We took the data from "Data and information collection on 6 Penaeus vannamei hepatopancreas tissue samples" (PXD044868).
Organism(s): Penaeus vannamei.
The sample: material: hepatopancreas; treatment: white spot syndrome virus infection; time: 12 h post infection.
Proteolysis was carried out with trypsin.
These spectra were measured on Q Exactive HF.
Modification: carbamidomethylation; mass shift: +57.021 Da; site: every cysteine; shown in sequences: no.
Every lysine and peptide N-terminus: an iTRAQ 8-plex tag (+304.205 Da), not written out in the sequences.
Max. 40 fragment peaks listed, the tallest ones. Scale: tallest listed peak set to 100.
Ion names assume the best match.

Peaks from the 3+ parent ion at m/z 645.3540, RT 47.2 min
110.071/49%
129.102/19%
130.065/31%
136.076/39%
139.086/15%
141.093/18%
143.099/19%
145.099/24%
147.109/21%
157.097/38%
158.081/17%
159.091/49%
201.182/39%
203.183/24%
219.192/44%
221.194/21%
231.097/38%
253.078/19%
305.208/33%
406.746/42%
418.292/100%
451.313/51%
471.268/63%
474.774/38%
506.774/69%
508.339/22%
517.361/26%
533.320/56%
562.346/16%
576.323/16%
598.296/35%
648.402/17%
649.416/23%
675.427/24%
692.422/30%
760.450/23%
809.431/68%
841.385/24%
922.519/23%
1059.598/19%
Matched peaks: 136.076 = Y immonium, 418.292 = b1, 451.313 = y1, 474.774 = y6-CH4SO^2+, 506.774 = y6^2+, 508.339 = y2, 533.320 = b2, 809.431 = b4, 922.519 = b5
Sequences that fit: {"LDFEIPPYM(ox)GK": "firm"}
PTMs: oxidation on M9; Theoretical neutral mass: 1933.0480 Da; Precursor mass error: -4.1 ppm; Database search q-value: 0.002; Order not shown by the fragments: F3-E4, P6-M9